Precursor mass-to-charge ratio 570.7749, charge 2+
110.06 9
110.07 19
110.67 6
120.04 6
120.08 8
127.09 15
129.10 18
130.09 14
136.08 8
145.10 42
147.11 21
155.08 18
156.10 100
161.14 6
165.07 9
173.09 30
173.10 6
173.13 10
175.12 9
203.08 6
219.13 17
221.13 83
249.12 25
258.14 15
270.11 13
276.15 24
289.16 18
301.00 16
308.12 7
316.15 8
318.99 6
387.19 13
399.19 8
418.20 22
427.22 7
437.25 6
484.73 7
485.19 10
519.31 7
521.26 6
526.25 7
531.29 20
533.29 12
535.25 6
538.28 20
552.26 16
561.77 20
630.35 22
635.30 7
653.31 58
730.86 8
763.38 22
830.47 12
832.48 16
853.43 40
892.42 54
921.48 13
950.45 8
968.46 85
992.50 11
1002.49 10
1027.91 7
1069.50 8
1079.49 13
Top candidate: ATDK[+72.0211]TFEEK
How sure: high
Share of listed intensity explained: 41%
Backbone bonds with an ion: 7 of 8
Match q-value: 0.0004
What each peak is:
110.06 9 unassigned
110.07 19 unassigned
110.67 6 unassigned
120.04 6 unassigned
120.08 8 immonium F
127.09 15 unassigned
129.10 18 y1-H2O
130.09 14 y1-NH3
136.08 8 unassigned
145.10 42 a2
147.11 21 y1
155.08 18 b2-H2O
156.10 100 unassigned
161.14 6 unassigned
165.07 9 unassigned
173.09 30 b2
173.10 6 unassigned
173.13 10 unassigned
175.12 9 unassigned
203.08 6 unassigned
219.13 17 unassigned
221.13 83 unassigned
249.12 25 unassigned
258.14 15 y2-H2O
270.11 13 b3-H2O
276.15 24 y2
289.16 18 unassigned
301.00 16 unassigned
308.12 7 unassigned
316.15 8 unassigned
318.99 6 unassigned
387.19 13 y3-H2O
399.19 8 unassigned
418.20 22 unassigned
427.22 7 y6 2+
437.25 6 unassigned
484.73 7 y7 2+
485.19 10 unassigned
519.31 7 unassigned
521.26 6 unassigned
526.25 7 y8-H2O 2+
531.29 20 unassigned
533.29 12 unassigned
535.25 6 y8 2+
538.28 20 unassigned
552.26 16 y4
561.77 20 precursor-H2O 2+
630.35 22 unassigned
635.30 7 y5-H2O
653.31 58 y5
730.86 8 unassigned
763.38 22 unassigned
830.47 12 unassigned
832.48 16 unassigned
853.43 40 y6
892.42 54 unassigned
921.48 13 unassigned
950.45 8 y7-H2O
968.46 85 y7
992.50 11 unassigned
1002.49 10 unassigned
1027.91 7 unassigned
1069.50 8 y8
1079.49 13 unassigned

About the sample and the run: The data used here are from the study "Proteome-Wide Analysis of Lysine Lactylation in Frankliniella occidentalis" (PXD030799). The material is from Frankliniella sp. BIOUG14947-G11. Recorded for this sample: material: whole insect; extract: anti-lactyllysine immunoaffinity enrichment. Protein digestion was performed with trypsin. Precursors were fragmented using HCD; instrument: Q Exactive HF.